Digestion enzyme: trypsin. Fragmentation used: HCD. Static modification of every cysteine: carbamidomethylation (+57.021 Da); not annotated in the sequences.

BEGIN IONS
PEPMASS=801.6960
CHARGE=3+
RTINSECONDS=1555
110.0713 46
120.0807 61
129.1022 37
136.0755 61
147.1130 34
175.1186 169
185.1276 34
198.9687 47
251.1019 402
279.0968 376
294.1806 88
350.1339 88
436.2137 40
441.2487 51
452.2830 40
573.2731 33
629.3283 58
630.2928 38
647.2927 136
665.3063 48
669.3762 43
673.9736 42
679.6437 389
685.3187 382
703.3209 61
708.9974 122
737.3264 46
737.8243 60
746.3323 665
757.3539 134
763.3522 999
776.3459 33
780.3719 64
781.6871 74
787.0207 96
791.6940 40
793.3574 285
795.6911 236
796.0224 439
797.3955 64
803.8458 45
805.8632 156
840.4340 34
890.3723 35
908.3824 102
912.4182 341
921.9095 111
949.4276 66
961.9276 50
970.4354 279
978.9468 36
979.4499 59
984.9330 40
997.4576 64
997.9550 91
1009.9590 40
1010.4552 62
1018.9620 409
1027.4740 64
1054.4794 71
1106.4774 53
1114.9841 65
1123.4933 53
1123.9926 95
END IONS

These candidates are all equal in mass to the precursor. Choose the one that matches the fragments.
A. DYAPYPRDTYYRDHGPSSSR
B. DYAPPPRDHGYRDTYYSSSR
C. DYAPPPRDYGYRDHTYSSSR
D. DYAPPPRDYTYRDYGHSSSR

Option D. The matched b and y ions number 7 for A, 11 for B, 11 for C and 16 for D.

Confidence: almost certain, 99%
Fragment matches: {"110.0713": "imm(H)", "136.0755": "imm(Y)", "175.1186": "y1", "251.1019": "a2", "279.0968": "b2", "350.1339": "b3", "436.2137": "y4", "573.2731": "y5", "630.2928": "y6", "685.3187": "y17+++", "708.9974": "y18+++", "737.3264": "y12-H2O++", "737.8243": "y12-NH3++", "746.3323": "y12++", "763.3522": "y19+++", "780.3719": "b7-NH3", "793.3574": "y7", "795.6911": "precursor-H2O+++", "796.0224": "precursor-NH3+++", "797.3955": "b7", "803.8458": "y13++", "805.8632": "b13++", "890.3723": "y8-H2O", "908.3824": "y8", "912.4182": "b8", "921.9095": "y15-NH3++", "970.4354": "y16-NH3++", "978.9468": "y16++", "979.4499": "y16++ isotope", "1027.4740": "y17++", "1054.4794": "y18-NH3++", "1106.4774": "b19-NH3++", "1114.9841": "b19++"}